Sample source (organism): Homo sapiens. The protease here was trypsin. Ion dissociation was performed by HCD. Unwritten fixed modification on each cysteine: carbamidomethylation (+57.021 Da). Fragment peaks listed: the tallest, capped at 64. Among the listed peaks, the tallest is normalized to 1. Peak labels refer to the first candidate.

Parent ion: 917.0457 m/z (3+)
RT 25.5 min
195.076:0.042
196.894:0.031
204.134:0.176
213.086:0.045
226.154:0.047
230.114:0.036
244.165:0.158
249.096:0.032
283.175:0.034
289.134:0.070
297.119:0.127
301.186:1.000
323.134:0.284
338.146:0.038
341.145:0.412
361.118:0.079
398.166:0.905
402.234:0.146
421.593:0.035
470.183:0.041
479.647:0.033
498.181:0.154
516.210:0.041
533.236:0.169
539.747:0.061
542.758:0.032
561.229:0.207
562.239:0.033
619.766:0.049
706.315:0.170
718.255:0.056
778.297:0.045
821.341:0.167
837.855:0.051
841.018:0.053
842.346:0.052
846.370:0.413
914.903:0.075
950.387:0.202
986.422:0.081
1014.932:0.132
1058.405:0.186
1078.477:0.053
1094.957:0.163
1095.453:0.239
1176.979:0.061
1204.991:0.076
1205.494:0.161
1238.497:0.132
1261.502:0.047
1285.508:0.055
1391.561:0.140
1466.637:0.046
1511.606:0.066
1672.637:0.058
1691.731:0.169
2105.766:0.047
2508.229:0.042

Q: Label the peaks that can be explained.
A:
- b2-H2O, 195.076
- y2, 204.134
- b2, 213.086
- TQ internal, 230.114
- y3-H2O, 283.175
- CK internal, 289.134
- y3, 301.186
- b3-H2O, 323.134
- AEH internal, 338.146
- b3, 341.145
- CAE internal, 361.118
- b4, 398.166
- y4, 402.234
- a5, 533.236
- y10++, 539.747
- b5, 561.229
- y11++, 619.766
- y7, 706.315
- y8, 821.341
- y16-NH3++, 837.855
- y16++, 846.370
- y17++, 914.903
- y9, 950.387
- y19++, 1014.932
- b9, 1058.405
- y10, 1078.477
- y20++, 1094.957
- y20++ 13C, 1095.453
- y22++, 1204.991
- y22++ 13C, 1205.494
- y11, 1238.497
- b14, 1511.606
- y16, 1691.731

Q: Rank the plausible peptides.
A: (pyro)-QTQGYCAEHPEGGICKEDSGCTPGK
P(correct): 0.99
Alternative assignments: none found

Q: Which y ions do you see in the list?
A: y2, y3, y4, y7, y8, y9, y10, y11, y16, y17, y19, y20 and y22.

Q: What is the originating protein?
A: P2X purinoceptor 1 (P2RX1, P51575), residues 112 to 136.

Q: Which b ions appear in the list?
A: b2, b3, b4, b5, b9 and b14.

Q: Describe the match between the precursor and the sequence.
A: The mass error is -2.2 ppm, as the calculated m/z is 917.0477.